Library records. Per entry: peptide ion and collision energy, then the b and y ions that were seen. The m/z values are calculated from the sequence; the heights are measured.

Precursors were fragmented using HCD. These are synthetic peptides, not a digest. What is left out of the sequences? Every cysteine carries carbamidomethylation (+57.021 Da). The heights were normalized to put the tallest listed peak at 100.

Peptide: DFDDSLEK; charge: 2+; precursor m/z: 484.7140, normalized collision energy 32
147.113 25 y1+
263.103 12 b2+
276.155 12 y2+
389.239 6 y3+
427.201 9 y7++
476.271 20 y4+
591.298 22 y5+
706.325 100 y6+

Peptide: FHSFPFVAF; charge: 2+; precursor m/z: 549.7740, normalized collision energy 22
166.086 66 y1+
237.123 86 y2+
285.135 3 b2+
336.192 5 y3+
372.167 2 b3+
382.182 8 b6++
431.716 46 b7++
467.235 35 b8++
519.235 8 b4+
580.313 3 y5+
616.288 2 b5+
763.356 45 b6+
862.425 100 b7+
933.462 63 b8+

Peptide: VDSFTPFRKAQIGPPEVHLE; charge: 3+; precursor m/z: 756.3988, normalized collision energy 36
148.060 8 y1+
215.103 96 b2+
261.145 27 y2+
302.135 57 b3+
362.187 9 y6++
398.203 100 y3+
410.714 9 y7++
449.203 3 b4+
497.272 25 y4+
550.251 7 b5+
575.306 7 b10++
626.314 5 y5+
639.336 5 b11++
723.367 32 y6+
737.412 3 y13++
772.915 3 b14++
820.420 53 y7+
821.441 17 b15++
859.473 36 y15++
877.441 43 y8+
885.962 17 b16++
909.997 14 y16++
935.497 16 b17++
950.473 3 b8+
983.531 4 y17++
990.525 13 y9+
1004.026 4 b18++
1027.047 8 y18++
1078.568 5 b9+
1084.560 9 y19++
1189.621 6 y11+
1277.664 7 b11+
1390.748 3 b12+
1447.769 10 b13+

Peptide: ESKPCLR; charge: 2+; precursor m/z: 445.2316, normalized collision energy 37
175.119 31 y1+
273.147 10 y4++
288.203 10 y2+
380.710 100 y6++
448.234 11 y3+
545.286 97 y4+
673.381 6 y5+
760.413 2 y6+

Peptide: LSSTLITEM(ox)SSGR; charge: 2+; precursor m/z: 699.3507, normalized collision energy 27
175.119 1 y1+
201.123 10 b2+
232.140 4 y2+
288.155 1 b3+
319.172 4 y3+
389.203 14 b4+
392.169 1 y7++
406.204 7 y4+
448.711 3 y8++
502.287 20 b5+
505.253 3 y9++
553.240 10 y5+
555.777 2 y10++
599.293 4 y11++
615.371 6 b6+
642.809 3 y12++
682.282 22 y6+
716.419 1 b7+
783.330 100 y7+
896.414 86 y8+
992.497 1 b9+
1009.498 26 y9+
1110.546 9 y10+
1197.578 13 y11+
1284.610 6 y12+

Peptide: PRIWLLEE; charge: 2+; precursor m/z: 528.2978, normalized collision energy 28
148.060 40 y1+
254.161 8 b2+
277.103 14 y2+
277.166 4 b4++
333.708 12 b5++
367.245 4 b3+
390.187 5 y3+
390.250 4 b6++
454.771 4 b7++
503.271 1 y4+
553.325 25 b4+
666.409 100 b5+
779.493 93 b6+
908.535 39 b7+
958.536 1 y7+

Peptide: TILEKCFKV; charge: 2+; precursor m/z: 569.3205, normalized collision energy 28
118.086 2 y1+
215.139 57 b2+
246.181 8 y2+
328.223 9 b3+
341.191 1 y5++
393.250 3 y3+
405.713 1 y6++
457.266 3 b4+
462.255 49 y7++
510.781 5 b8++
518.797 11 y8++
553.280 11 y4+
585.361 1 b5+
681.375 18 y5+
745.391 30 b6+
810.418 31 y6+
892.460 8 b7+
923.502 100 y7+

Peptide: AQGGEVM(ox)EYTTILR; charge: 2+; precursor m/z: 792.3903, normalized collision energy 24
175.119 27 y1+
200.103 88 b2+
257.124 23 b3+
288.203 41 y2+
314.146 10 b4+
401.287 17 y3+
443.188 27 b5+
502.335 28 y4+
521.766 5 y8++
542.257 25 b6+
571.300 14 y9++
603.382 47 y5+
635.821 1 y10++
664.332 4 y11++
689.292 12 b7+
692.842 61 y12++
756.872 24 y13++
766.446 41 y6+
818.335 11 b8+
895.488 50 y7+
981.398 9 b9+
1042.524 100 y8+
1082.446 5 b10+
1141.592 54 y9+
1183.494 2 b11+
1270.635 14 y10+
1296.578 4 b12+
1327.656 19 y11+
1384.678 99 y12+
1409.662 3 b13+

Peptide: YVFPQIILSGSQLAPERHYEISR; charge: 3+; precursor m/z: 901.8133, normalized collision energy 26
175.119 2 y1+
263.139 44 b2+
410.207 13 b3+
593.802 3 y9++
629.320 3 y10++
635.319 2 b5+
748.403 6 b6+
793.408 2 y13++
821.918 14 y14++
861.487 2 b7+
865.434 27 y15++
921.977 29 y16++
960.501 2 y7+
978.518 47 y17++
1035.061 30 y18++
1099.090 15 y19++
1100.581 2 b19++
1147.616 100 y20++
1221.150 24 y21++
1221.644 35 b21++

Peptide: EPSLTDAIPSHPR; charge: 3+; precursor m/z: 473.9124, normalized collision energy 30
175.119 2 y1+
205.119 2 y3++
248.635 1 y4++
272.172 7 y2+
297.161 29 y5++
353.703 1 y6++
409.231 5 y3+
446.735 1 y8++
496.263 8 y4+
497.259 5 y9++
593.315 100 y5+
597.317 1 y11++
643.293 2 b6+
706.399 5 y6+
714.330 5 b7+
777.437 4 y7+
892.464 3 y8+
993.511 2 y9+